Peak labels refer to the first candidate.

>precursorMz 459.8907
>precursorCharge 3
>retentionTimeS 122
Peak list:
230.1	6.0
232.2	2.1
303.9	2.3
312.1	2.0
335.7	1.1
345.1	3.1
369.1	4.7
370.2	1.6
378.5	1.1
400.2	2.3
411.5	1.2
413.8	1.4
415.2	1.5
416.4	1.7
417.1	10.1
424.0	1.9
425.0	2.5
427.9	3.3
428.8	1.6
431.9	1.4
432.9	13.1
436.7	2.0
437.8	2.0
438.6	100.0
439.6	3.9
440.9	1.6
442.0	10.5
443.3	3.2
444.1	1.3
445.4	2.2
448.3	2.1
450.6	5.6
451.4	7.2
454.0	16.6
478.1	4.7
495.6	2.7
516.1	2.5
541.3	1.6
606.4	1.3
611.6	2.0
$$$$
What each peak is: y2+ +GR 232.2 | y3+ +H 369.1 | y4+ +M[Oxidation] 516.1 | b2-NH3+ 442.0 | parent-H2O+++ 454.0 | y3+ isotope 370.2
Leading candidate: [TMT6plex]-TQM[Oxidation]QQM[Oxidation]HGR
Assignment confidence: probable
Molecular formula: C51[13C]4H93N18[15N]O18S2 | Error: +0.8 ppm | Share of listed intensity explained: 16% | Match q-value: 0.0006 | Measured neutral mass: 1376.650 Da

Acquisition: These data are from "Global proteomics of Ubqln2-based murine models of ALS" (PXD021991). The study covers Homo sapiens and Mus musculus. The sample: material: hippocampus; tmt channels: Ubqln2 knockout and wild type littermates mixed; method: TMT10-plex SPS-MS3, Orbitrap Fusion; fraction: 2. The protease here was trypsin. The fragmentation method was CID. Fragment masses are of low resolution, good to about 0.5 m/z.